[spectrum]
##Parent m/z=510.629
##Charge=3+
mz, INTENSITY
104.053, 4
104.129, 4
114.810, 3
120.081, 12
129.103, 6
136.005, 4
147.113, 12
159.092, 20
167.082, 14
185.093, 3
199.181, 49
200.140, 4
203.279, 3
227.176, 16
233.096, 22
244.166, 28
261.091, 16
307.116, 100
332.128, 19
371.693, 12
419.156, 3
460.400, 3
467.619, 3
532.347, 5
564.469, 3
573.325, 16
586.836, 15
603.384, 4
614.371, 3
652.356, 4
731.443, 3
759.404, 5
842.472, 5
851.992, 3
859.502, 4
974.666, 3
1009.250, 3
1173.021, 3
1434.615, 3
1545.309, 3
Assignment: IIMEAIQQASVAKK (prob. 99%)
Matched intensity: 33% | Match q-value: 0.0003 | Source protein: Polyribonucleotide nucleotidyltransferase 1, mitochondrial (Pnpt1, Q8K1R3) | Residues: 570-583 | Species: Mus musculus | Observed mass: 1528.865 Da
Peak labels: 104.053 -> Imm-M, 129.103 -> y1-H2O, 147.113 -> y1, 199.181 -> a2, 227.176 -> b2, 332.128 -> internal MEA, 532.347 -> y5, 586.836 -> y11²⁺, 603.384 -> y6, 652.356 -> y12²⁺, 731.443 -> y7, 842.472 -> y8-NH3, 859.502 -> y8

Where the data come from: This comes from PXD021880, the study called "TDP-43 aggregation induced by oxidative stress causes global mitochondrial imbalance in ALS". Sampled organism(s): Mus musculus. Digestion: trypsin. Mass spectrometer used: Q Exactive HF. The peak lists were processed by MaxQuant, which moves fragments of known charge to their 1+ m/z.